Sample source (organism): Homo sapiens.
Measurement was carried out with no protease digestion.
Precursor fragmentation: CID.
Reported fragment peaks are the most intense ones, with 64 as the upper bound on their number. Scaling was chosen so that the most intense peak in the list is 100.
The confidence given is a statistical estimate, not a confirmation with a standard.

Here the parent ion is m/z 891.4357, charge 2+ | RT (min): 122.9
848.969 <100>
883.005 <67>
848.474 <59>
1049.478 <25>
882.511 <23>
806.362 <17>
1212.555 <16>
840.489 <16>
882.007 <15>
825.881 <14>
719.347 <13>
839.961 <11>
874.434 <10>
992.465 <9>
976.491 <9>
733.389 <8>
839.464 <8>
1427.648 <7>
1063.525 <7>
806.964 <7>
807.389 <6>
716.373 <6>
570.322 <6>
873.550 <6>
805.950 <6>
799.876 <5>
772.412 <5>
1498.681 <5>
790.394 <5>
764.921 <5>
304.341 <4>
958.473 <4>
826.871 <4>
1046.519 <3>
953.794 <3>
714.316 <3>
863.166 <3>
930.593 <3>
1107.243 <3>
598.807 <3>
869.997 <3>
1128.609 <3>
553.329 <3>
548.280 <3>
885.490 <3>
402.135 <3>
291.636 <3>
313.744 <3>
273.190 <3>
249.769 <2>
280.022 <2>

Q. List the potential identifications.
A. ALVASQYGWSGNMERI, probability 99%

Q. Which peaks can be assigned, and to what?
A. 548.280 is y4+ | 570.322 is b6+ | 714.316 is y12++ | 716.373 is b7-NH3+ | 719.347 is y6+ | 733.389 is b7+ | 772.412 is b8-H2O+ | 825.881 is b15++ | 958.473 is b9-H2O+ | 976.491 is b9+ | 992.465 is y8+ | 1049.478 is y9+ | 1063.525 is b10+ | 1212.555 is y10+ | 1427.648 is y12+ | 1498.681 is y13+

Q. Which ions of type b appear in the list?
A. b6, b7, b9, b10 and b15.